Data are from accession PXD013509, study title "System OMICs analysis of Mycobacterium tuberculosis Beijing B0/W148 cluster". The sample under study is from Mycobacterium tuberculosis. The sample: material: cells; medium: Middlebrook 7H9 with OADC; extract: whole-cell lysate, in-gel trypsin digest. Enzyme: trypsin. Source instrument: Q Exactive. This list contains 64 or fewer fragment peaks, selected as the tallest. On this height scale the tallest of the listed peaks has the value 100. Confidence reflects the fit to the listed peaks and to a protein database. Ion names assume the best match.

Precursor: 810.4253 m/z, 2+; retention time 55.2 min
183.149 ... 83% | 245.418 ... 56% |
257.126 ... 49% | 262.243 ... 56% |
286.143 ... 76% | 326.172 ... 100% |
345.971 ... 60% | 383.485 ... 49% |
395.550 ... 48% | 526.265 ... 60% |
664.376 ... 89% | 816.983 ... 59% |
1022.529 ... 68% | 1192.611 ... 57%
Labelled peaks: 286.143 = b3+, 664.376 = y6+, 1022.529 = y9+, 1192.611 = y11+
Top candidate: GDLAAAVDKDGTAFLR (fairly high, 90%)
PTMs: none; Error: +2.8 ppm; Matched intensity: 32%; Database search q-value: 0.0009; Order taken from the database: G1-L3, A6-V7, D8-D10, G11-R16